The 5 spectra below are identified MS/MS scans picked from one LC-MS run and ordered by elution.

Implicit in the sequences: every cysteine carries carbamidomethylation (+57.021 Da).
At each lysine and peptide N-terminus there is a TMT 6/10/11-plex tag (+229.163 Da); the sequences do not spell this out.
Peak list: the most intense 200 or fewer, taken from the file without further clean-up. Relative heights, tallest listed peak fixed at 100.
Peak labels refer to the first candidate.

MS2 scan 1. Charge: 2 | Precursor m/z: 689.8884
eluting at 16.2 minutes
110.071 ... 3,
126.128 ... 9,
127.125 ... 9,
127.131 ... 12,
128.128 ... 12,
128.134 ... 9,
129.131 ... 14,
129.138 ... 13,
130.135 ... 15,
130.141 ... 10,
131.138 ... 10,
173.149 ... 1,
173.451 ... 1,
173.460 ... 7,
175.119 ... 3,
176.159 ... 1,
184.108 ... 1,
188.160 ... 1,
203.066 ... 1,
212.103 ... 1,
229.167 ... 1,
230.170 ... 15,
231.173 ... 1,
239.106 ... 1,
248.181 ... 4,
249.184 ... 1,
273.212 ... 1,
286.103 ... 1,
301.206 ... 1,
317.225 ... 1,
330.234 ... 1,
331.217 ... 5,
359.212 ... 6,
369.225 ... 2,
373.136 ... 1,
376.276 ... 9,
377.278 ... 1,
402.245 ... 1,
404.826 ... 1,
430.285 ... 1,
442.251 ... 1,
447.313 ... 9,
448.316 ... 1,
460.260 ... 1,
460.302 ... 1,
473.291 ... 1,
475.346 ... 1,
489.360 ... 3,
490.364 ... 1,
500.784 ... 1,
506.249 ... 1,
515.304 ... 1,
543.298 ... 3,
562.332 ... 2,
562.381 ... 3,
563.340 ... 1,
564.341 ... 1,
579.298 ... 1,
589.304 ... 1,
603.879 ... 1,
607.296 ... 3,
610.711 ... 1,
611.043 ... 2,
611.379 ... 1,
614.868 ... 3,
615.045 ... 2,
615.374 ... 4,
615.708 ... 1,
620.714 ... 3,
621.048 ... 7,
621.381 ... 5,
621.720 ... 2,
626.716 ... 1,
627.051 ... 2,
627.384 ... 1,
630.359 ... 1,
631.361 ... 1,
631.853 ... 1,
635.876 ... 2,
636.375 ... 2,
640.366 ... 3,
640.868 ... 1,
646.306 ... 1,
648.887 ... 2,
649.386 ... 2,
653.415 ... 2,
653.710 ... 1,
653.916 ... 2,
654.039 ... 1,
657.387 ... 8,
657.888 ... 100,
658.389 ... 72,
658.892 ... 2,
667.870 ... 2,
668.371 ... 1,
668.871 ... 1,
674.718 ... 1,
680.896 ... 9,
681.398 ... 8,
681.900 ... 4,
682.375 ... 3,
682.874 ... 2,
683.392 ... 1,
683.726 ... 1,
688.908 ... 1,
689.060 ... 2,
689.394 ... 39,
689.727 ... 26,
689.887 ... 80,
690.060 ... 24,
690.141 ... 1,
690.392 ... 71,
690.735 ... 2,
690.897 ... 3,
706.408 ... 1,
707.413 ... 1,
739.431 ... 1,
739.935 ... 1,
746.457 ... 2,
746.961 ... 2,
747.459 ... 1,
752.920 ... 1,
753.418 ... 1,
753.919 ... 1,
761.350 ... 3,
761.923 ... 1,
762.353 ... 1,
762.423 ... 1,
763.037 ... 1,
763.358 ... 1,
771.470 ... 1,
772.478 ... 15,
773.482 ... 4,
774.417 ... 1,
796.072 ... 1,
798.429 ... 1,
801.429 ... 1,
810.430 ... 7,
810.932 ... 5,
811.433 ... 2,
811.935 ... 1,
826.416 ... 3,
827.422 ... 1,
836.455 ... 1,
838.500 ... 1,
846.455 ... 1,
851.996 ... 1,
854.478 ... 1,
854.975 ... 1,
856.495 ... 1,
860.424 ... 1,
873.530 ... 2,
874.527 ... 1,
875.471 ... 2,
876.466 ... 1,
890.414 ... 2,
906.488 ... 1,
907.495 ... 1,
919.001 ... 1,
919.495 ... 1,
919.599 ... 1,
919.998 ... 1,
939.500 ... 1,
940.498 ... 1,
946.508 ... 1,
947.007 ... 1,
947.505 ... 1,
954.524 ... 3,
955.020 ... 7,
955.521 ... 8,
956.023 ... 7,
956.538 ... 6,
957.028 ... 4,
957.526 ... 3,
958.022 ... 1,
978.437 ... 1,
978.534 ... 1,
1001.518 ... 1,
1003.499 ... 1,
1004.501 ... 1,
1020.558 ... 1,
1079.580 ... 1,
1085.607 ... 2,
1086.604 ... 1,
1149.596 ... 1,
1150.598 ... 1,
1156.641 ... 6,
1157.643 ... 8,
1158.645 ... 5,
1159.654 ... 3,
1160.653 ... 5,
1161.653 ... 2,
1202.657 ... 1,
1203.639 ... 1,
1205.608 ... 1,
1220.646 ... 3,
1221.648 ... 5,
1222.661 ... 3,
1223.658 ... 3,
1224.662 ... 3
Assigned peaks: 376.276: y1+ +K, 489.360: y2+ +I, 772.478: y5+ +PGE, 873.530: y6+ +T, 1020.558: y7+ +M[+15.9949], 359.212: b1+ +E, 506.249: b2+ +M[+15.9949], 607.296: b3+ +T, 890.414: b6+ +PGE, 1003.499: b7+ +I, 856.495: y6-NH3+, 442.251: b2-CH4SO+, 543.298: b3-CH4SO+, 826.416: b6-CH4SO+, 939.500: b7-CH4SO+, 331.217: a1+, 579.298: a3+, 657.888: parent-CH4SO++, 689.887: parent++, 230.170: cleaved tag, 126.128: tag reporter, 127.125: tag reporter, 127.131: tag reporter, 128.128: tag reporter, 128.134: tag reporter, 129.131: tag reporter, 129.138: tag reporter, 130.135: tag reporter, 130.141: tag reporter, 131.138: tag reporter, 231.173: cleaved tag M+1, 377.278: y1+ M+1, 490.364: y2+ M+1, 658.389: parent-CH4SO++ M+1, 658.892: parent-CH4SO++ M+2, 690.392: parent++ M+1, 690.897: parent++ M+2, 773.482: y5+ M+1, 827.422: b6-CH4SO+ M+1, 874.527: y6+ M+1, 940.498: b7-CH4SO+ M+1, 1004.501: b7+ M+1
Proposed sequence: EM[+15.9949]TPGEIK (high, 90%)
PTMs: oxidation on M2 | Explained intensity: 56% | Bond coverage: 5 of 7

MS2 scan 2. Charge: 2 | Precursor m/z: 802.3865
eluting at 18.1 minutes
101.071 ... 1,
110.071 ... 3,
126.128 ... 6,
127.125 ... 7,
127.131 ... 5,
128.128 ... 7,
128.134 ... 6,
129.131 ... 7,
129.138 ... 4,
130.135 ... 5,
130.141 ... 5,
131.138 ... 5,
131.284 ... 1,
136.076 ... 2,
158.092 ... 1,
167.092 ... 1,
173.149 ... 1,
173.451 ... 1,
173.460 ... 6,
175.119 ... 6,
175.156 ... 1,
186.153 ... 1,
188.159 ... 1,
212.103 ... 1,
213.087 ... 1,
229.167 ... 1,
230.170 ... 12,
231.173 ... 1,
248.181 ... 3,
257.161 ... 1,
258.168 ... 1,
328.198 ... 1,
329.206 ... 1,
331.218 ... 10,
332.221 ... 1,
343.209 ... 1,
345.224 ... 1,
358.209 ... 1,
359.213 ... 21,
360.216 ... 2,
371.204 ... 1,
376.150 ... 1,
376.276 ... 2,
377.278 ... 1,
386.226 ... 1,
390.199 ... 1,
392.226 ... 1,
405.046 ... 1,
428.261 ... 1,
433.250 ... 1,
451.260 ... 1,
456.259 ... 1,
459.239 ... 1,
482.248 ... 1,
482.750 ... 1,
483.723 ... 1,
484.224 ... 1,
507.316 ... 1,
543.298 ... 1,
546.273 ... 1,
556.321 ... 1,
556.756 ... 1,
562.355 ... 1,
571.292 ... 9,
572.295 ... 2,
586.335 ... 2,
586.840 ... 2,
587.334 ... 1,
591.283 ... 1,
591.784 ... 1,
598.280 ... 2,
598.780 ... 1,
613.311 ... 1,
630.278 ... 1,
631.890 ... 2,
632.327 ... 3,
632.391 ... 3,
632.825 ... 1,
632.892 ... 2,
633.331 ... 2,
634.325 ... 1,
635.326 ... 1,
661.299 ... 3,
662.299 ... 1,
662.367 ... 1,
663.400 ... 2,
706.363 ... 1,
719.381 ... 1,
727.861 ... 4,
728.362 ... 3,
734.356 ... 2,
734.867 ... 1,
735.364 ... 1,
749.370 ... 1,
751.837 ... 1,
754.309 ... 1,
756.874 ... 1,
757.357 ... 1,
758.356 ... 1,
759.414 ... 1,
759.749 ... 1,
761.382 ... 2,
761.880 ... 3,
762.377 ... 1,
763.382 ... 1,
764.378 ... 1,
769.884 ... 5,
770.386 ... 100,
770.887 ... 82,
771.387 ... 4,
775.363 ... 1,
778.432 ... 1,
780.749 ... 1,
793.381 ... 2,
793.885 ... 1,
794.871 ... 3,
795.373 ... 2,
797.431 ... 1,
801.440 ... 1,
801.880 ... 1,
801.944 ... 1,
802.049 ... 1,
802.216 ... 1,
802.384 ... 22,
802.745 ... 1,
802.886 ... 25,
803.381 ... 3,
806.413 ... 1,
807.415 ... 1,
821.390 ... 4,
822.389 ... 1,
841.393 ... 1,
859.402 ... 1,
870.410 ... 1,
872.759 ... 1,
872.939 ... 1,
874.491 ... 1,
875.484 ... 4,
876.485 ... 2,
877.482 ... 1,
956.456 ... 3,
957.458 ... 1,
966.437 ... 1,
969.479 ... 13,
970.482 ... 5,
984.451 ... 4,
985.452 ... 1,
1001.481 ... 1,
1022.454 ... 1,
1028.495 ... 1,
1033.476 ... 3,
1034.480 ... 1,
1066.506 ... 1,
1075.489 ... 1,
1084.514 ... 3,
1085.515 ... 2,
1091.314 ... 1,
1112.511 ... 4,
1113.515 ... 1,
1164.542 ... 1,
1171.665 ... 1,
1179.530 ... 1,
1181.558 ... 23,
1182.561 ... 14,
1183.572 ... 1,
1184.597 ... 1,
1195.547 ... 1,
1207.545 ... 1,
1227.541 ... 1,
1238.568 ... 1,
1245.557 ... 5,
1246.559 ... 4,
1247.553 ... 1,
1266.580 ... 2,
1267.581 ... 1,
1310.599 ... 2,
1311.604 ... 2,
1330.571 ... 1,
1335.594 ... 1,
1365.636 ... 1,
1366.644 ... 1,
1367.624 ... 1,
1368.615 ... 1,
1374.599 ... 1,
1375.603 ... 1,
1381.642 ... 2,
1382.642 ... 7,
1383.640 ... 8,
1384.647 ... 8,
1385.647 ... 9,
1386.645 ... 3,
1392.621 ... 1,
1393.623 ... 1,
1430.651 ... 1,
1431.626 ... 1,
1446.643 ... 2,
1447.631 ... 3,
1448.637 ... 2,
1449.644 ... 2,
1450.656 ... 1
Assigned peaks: 175.119: y1+ +R, 345.224: y3+ +AV, 870.410: y7+, 1033.476: y8+ +Y, 1245.557: y10+ +PD, 359.213: b1+ +E, 571.292: b3+ +PD, 734.356: b4+ +Y, 821.390: b5+ +S, 984.451: b6+ +Y, 1112.511: b7+ +Q, 1330.571: b9+ +M[+15.9949]A, 158.092: y1-NH3+, 257.161: y2-NH3+, 328.198: y3-NH3+, 428.261: y4-CH4SO+, 556.321: y5-CH4SO+, 719.381: y6-CH4SO+, 806.413: y7-CH4SO+, 969.479: y8-CH4SO+, 1181.558: y10-CH4SO+, 1227.541: y10-H2O+, 966.437: b6-H2O+, 1195.547: b8-CH4SO+, 1266.580: b9-CH4SO+, 331.218: a1+, 543.298: a3+, 706.363: a4+, 956.456: a6+, 1084.514: a7+, 770.386: parent-CH4SO++, 793.381: parent-H2O++, 802.384: parent++, 376.150: internal PDY, 754.309: internal PDYSYQ, 101.071: imm(Q), 136.076: imm(Y), 230.170: cleaved tag, 126.128: tag reporter, 127.125: tag reporter, 127.131: tag reporter, 128.128: tag reporter, 128.134: tag reporter, 129.131: tag reporter, 129.138: tag reporter, 130.135: tag reporter, 130.141: tag reporter, 131.138: tag reporter, 231.173: cleaved tag M+1, 332.221: a1+ M+1, 360.216: b1+ M+1, 572.295: b3+ M+1, 735.364: b4+ M+1, 770.887: parent-CH4SO++ M+1, 771.387: parent-CH4SO++ M+2, 793.885: parent-H2O++ M+1, 802.886: parent++ M+1, 803.381: parent++ M+2, 807.415: y7-CH4SO+ M+1, 822.389: b5+ M+1, 957.458: a6+ M+1, 970.482: y8-CH4SO+ M+1, 985.452: b6+ M+1, 1034.480: y8+ M+1, 1085.515: a7+ M+1, 1113.515: b7+ M+1, 1182.561: y10-CH4SO+ M+1, 1183.572: y10-CH4SO+ M+2, 1246.559: y10+ M+1, 1247.553: y10+ M+2, 1267.581: b9-CH4SO+ M+1
Proposed sequence: EPDYSYQM[+15.9949]AVR (very high, 99%)
PTMs: oxidation on M8 | Explained intensity: 73% | Bond coverage: 9 of 10

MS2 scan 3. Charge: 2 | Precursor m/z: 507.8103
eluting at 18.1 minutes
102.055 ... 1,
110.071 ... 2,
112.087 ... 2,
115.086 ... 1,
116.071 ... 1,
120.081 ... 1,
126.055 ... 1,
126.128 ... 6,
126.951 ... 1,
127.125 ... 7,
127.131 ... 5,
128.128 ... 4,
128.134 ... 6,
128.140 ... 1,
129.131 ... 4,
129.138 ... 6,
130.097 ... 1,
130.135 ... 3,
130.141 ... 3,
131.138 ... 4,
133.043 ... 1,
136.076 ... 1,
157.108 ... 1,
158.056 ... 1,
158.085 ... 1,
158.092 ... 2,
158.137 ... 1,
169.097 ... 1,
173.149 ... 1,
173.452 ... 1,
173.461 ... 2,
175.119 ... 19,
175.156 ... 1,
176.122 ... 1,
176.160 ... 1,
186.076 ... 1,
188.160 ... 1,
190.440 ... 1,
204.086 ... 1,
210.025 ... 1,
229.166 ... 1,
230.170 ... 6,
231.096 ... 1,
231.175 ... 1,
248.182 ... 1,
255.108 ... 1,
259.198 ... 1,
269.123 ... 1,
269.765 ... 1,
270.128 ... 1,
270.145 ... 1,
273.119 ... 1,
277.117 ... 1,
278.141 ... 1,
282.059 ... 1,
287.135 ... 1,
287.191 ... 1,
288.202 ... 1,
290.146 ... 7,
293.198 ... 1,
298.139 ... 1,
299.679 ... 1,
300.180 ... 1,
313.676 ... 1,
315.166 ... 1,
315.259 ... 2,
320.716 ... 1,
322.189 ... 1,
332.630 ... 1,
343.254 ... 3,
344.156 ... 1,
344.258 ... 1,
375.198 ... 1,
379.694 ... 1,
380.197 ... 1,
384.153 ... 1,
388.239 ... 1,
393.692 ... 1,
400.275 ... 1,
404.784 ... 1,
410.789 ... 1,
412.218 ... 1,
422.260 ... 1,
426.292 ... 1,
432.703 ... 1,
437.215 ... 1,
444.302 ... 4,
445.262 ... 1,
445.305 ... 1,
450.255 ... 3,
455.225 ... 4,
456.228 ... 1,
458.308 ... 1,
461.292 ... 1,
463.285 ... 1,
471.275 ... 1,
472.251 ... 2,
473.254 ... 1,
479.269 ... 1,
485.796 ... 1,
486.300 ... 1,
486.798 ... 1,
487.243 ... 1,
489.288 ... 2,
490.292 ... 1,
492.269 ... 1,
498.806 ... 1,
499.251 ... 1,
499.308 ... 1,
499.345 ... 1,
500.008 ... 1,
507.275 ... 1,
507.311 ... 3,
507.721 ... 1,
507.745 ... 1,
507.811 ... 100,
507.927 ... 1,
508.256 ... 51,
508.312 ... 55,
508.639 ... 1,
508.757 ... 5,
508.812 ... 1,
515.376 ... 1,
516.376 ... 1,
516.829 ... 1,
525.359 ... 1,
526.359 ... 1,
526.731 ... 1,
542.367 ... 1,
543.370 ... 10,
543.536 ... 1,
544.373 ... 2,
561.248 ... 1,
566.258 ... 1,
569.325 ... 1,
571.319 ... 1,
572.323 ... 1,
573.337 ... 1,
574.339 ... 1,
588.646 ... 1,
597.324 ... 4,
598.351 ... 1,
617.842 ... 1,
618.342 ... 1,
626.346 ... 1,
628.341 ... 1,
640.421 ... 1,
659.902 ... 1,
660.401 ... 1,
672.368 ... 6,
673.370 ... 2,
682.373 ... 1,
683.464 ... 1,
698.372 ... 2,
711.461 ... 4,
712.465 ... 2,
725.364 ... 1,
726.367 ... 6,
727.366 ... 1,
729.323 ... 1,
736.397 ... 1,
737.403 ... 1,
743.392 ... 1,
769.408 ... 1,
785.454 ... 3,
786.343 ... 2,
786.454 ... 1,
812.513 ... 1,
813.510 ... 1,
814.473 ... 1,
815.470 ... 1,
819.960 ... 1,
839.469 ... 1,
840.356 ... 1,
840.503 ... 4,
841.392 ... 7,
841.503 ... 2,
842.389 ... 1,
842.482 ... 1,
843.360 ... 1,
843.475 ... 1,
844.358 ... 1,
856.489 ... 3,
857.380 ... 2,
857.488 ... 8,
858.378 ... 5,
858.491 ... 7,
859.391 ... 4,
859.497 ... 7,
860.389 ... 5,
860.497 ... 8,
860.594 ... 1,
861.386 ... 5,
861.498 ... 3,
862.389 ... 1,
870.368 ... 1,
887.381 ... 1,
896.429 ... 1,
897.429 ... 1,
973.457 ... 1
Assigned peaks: 175.119: y1+ +R, 375.198: y3+ +AE, 472.251: y4+ +P, 571.319: y5+ +V, 672.368: y6+ +T, 343.254: b1+ +L, 444.302: b2+ +T, 543.370: b3+ +V, 640.421: b4+ +P, 711.461: b5+ +A, 840.503: b6+ +E, 157.108: y1-H2O+, 158.092: y1-NH3+, 287.135: y2-NH3+, 455.225: y4-NH3+, 426.292: b2-H2O+, 525.359: b3-H2O+, 315.259: a1+, 515.376: a3+, 683.464: a5+, 812.513: a6+, 498.806: parent-H2O++, 507.811: parent++, 298.139: internal PAE, 102.055: imm(E), 112.087: imm(R-NH3), 230.170: cleaved tag, 126.128: tag reporter, 127.125: tag reporter, 127.131: tag reporter, 128.128: tag reporter, 128.134: tag reporter, 128.140: tag reporter, 129.131: tag reporter, 129.138: tag reporter, 130.135: tag reporter, 130.141: tag reporter, 131.138: tag reporter, 176.122: y1+ M+1, 231.175: cleaved tag M+1, 344.258: b1+ M+1, 445.305: b2+ M+1, 456.228: y4-NH3+ M+1, 473.254: y4+ M+1, 499.308: parent-H2O++ M+1, 508.312: parent++ M+1, 508.812: parent++ M+2, 516.376: a3+ M+1, 526.359: b3-H2O+ M+1, 544.373: b3+ M+1, 572.323: y5+ M+1, 673.370: y6+ M+1, 712.465: b5+ M+1, 813.510: a6+ M+1, 841.503: b6+ M+1
Proposed sequence: LTVPAER (very high, 99%)
PTMs: only the fixed ones | Explained intensity: 58% | Bond coverage: 6 of 6
Likely co-fragmented peptide: GTTHCYDGLLR/3 at m/z 507.93, with 288.202: y2+, 388.239: b2+, 458.308: y4+, 489.288: b3+, 573.337: y5+, 626.346: b4+, 736.397: y6+, 896.429: y7+

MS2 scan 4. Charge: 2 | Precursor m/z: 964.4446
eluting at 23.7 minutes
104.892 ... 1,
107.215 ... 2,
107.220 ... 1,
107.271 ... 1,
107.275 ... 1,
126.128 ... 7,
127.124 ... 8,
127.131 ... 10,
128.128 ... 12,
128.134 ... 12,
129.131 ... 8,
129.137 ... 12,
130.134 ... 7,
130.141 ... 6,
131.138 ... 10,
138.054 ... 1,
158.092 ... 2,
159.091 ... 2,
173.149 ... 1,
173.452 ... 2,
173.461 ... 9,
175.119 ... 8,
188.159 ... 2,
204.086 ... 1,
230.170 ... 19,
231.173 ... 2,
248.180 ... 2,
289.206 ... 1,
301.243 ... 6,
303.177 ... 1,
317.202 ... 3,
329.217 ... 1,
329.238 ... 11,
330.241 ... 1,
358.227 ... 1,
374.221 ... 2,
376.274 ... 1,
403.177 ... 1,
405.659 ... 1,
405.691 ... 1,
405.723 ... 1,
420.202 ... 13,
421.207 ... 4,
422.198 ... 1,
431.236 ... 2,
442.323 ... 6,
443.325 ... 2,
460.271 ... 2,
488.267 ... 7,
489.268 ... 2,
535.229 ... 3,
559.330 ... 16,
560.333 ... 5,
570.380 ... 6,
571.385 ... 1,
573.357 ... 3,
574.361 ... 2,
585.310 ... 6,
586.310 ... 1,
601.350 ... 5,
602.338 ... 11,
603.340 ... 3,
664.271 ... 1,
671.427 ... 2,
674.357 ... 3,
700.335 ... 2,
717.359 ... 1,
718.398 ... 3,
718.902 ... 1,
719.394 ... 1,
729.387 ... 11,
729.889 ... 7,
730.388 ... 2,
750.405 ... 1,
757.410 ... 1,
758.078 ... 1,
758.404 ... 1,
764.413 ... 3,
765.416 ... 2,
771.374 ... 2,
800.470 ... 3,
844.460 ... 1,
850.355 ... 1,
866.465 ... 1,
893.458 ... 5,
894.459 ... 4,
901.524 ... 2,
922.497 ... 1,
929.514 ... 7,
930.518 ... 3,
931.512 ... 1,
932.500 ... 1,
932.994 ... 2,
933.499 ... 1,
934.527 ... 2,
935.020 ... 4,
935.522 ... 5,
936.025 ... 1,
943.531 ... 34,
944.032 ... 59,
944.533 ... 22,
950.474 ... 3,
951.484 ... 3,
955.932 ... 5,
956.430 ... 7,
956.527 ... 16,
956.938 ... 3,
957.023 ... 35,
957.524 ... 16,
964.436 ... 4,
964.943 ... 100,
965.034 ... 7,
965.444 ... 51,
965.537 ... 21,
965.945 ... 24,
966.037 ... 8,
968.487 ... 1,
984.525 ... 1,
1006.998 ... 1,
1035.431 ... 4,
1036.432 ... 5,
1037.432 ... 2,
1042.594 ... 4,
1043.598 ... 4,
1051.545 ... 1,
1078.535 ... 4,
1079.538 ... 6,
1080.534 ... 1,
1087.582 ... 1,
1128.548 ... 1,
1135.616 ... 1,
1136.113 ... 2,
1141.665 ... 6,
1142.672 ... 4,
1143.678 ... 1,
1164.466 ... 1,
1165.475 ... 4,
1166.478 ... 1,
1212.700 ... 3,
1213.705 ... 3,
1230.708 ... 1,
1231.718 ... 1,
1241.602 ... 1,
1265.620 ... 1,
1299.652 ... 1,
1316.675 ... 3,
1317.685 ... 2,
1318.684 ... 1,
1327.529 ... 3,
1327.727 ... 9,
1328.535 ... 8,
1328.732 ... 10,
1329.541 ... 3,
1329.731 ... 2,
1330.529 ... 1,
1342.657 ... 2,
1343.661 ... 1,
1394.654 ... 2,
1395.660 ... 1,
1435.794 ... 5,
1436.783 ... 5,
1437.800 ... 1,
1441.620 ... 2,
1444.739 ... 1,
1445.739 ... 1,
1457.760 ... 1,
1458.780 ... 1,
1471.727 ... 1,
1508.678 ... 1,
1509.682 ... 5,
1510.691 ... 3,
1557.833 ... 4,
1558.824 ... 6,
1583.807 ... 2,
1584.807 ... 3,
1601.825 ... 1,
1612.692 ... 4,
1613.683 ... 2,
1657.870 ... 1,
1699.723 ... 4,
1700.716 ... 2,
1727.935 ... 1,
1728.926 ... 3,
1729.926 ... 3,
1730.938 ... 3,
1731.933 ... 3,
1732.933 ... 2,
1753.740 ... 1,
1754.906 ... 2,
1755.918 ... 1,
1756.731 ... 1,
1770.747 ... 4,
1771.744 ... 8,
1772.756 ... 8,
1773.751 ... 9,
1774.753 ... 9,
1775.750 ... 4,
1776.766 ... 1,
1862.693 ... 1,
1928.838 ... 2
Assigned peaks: 175.119: y1+ +R, 420.202: y3+ +NM, 535.229: y4+ +D, 664.271: y5+ +E, 850.355: y6+ +W, 1035.431: y8+ +GQ, 1164.466: y9+ +E, 1327.529: y10+ +Y, 317.202: b1+ +S, 374.221: b2+ +G, 488.267: b3+ +N, 601.350: b4+ +I, 764.413: b5+ +Y, 893.458: b6+ +E, 950.474: b7+ +G, 1078.535: b8+ +Q, 1508.678: b11+ +WED, 158.092: y1-NH3+, 403.177: y3-NH3+, 289.206: a1+, 460.271: a3+, 573.357: a4+, 955.932: parent-NH3++, 964.436: parent++, 159.091: imm(W), 230.170: cleaved tag, 126.128: tag reporter, 127.124: tag reporter, 127.131: tag reporter, 128.128: tag reporter, 128.134: tag reporter, 129.131: tag reporter, 129.137: tag reporter, 130.134: tag reporter, 130.141: tag reporter, 131.138: tag reporter, 231.173: cleaved tag M+1, 421.207: y3+ M+1, 489.268: b3+ M+1, 574.361: a4+ M+1, 765.416: b5+ M+1, 894.459: b6+ M+1, 951.484: b7+ M+1, 956.430: parent-NH3++ M+1, 956.938: parent-NH3++ M+2, 1036.432: y8+ M+1, 1037.432: y8+ M+2
Proposed sequence: SGNIYEGQWEDNMR (high, 90%)
PTMs: only the fixed ones | Explained intensity: 23% | Bond coverage: 12 of 13

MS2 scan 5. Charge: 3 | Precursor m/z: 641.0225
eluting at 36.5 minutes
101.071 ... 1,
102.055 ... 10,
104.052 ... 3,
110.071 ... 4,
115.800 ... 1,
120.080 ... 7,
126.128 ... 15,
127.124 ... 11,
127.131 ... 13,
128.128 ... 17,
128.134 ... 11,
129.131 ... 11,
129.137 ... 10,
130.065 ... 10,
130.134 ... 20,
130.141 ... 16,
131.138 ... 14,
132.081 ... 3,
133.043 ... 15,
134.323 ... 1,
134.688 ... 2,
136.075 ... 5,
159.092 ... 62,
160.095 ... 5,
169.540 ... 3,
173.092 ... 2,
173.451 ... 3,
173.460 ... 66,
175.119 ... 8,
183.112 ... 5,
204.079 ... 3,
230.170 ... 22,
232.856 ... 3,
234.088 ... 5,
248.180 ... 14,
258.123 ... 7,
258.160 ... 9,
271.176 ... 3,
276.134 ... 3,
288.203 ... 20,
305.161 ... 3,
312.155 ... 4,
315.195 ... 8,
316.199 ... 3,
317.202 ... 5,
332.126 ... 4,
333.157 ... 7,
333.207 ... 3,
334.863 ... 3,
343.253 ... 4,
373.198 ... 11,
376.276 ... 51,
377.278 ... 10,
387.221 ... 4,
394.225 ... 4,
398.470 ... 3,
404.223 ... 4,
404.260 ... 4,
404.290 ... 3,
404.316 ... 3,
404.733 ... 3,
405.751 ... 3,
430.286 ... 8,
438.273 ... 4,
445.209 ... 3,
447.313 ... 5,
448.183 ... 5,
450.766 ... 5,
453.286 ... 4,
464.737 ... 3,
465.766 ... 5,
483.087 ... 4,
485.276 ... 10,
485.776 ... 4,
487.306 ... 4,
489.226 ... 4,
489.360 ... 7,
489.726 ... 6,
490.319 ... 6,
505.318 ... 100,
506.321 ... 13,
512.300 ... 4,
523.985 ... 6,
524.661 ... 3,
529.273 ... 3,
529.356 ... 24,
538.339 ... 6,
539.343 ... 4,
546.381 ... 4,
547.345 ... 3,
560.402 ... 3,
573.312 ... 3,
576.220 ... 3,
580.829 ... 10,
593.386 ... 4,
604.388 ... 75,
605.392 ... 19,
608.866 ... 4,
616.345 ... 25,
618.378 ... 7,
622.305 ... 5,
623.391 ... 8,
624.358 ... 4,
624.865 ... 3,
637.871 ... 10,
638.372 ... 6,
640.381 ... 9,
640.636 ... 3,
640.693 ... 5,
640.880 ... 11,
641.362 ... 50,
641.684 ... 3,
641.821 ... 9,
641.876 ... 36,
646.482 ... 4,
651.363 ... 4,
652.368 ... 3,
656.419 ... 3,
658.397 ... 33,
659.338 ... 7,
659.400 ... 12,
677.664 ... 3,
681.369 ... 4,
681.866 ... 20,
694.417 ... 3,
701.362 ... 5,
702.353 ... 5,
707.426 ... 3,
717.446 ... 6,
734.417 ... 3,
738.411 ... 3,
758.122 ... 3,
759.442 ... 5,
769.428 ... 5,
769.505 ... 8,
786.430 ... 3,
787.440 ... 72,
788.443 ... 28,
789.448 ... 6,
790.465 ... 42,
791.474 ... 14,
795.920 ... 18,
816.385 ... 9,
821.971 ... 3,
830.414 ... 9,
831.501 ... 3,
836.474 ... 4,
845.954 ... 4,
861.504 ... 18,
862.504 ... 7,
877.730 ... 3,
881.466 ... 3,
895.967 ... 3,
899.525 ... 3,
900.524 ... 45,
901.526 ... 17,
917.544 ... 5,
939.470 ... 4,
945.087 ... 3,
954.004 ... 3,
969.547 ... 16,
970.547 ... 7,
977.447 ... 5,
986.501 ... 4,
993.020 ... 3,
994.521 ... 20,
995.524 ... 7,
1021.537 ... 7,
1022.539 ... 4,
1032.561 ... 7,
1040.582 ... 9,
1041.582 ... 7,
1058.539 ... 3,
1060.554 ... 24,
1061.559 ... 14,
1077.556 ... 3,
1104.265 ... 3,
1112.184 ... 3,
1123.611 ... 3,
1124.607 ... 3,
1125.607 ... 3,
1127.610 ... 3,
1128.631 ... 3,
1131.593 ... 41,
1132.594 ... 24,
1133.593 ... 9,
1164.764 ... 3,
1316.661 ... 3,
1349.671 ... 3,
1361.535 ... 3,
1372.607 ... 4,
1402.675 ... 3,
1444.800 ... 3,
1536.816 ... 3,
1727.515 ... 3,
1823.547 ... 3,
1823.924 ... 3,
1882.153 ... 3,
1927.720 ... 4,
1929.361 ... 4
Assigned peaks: 376.276: y1+ +K, 505.318: y2+ +E, 604.388: y3+ +V, 790.465: y4+ +W, 861.504: y5+ +A, 1021.537: y6+ +C, 317.202: b1+ +S, 430.286: b2+ +I, 529.356: b3+ +V, 658.397: b4+ +E, 787.440: b5+ +E, 900.524: b6+ +L, 1060.554: b7+ +C, 1131.593: b8+ +A, 487.306: y2-H2O+, 387.221: y4-NH3++, 769.428: b5-H2O+, 759.442: a5+, 1032.561: a7+, 258.123: internal AW, 102.055: imm(E), 133.043: imm(C(cam)), 159.092: imm(W), 230.170: cleaved tag, 126.128: tag reporter, 127.124: tag reporter, 127.131: tag reporter, 128.128: tag reporter, 128.134: tag reporter, 129.131: tag reporter, 129.137: tag reporter, 130.134: tag reporter, 130.141: tag reporter, 131.138: tag reporter, 160.095: imm(W) M+1, 377.278: y1+ M+1, 506.321: y2+ M+1, 605.392: y3+ M+1, 659.400: b4+ M+1, 788.443: b5+ M+1, 789.448: b5+ M+2, 791.474: y4+ M+1, 862.504: y5+ M+1, 901.526: b6+ M+1, 1022.539: y6+ M+1, 1061.559: b7+ M+1, 1132.594: b8+ M+1, 1133.593: b8+ M+2
Proposed sequence: SIVEELCAWVEK (very high, 99%)
PTMs: only the fixed ones | Explained intensity: 52% | Bond coverage: 11 of 11

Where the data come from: The biological material was derived from Homo sapiens. The sample: material: sperm from semen; clinical group: normal. Protease: trypsin. Spectra from Orbitrap Fusion, fragmentation method HCD.